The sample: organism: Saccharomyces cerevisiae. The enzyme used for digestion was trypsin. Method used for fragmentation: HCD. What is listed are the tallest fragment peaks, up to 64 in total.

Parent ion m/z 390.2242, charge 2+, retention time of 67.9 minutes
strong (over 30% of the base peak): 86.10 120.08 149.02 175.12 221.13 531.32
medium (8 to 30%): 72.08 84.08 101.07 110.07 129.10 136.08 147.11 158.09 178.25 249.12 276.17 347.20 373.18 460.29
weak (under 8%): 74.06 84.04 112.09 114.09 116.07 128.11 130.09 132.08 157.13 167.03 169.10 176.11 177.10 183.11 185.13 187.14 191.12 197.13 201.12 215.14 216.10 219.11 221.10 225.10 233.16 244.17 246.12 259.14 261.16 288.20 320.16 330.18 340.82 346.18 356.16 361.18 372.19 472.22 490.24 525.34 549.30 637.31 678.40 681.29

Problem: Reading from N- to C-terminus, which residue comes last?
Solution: Arginine (R).

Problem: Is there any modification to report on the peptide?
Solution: None.

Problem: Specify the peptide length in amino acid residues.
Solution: 7 residues long.

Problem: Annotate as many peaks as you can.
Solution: 221.13 = a2 | 531.32 = y5 | 175.12 = y1 | 120.08 = imm(F) | 86.10 = imm(L/I) | 460.29 = y4 | 249.12 = b2 | 347.20 = y3 | 276.17 = y2 | 158.09 = y1-NH3 | 259.14 = y2-NH3 | 320.16 = b3 | 678.40 = y6 | 330.18 = y3-NH3 | 185.13 = int(AL) | 112.09 = imm(R-NH3) | 157.13 = int(AL-CO) | 191.12 = int(FA-CO) | 74.06 = a1 | 219.11 = int(FA)

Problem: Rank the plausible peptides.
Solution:
  TFALATR [0.99]